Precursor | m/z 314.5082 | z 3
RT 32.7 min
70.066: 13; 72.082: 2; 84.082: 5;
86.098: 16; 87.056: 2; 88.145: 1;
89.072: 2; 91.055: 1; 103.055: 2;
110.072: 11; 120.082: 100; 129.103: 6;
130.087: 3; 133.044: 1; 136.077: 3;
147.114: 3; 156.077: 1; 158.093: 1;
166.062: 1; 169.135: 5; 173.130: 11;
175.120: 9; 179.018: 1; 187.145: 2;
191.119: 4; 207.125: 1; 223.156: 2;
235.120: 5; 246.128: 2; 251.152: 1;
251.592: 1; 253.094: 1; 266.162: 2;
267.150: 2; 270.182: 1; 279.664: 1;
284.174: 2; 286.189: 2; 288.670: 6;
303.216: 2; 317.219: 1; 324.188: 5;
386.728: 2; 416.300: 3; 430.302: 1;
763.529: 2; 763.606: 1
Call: FFAC[Carbamidomethyl]IKR (prob. 99%)
Calculated monoisotopic mass: 940.4953 Da | Share of listed intensity explained: 60% | Bond coverage: 5 of 6 | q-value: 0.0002 | Source protein: Metalloproteinase inhibitor 2 (TIMP2, P16035) | Measured neutral mass: 940.503 Da | Residues the ladder does not order: none
Marked peaks:
immonium K-17	84.082
immonium L/I	86.098
immonium F	120.082
immonium C(cam)	133.044
y1-17	158.093
y1	175.120
a2	267.150
y2-17	286.189
y4^2+	288.670
y2	303.216
y5^2+	324.188
y3	416.300

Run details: organism=Homo sapiens. Conditions of this sample: strain: MDA-MB-231; material: conditioned medium (secretome); health: breast cancer; time: 48 h conditioning. The digesting enzyme was trypsin. The mass spectrometer used for acquisition was Q Exactive HF.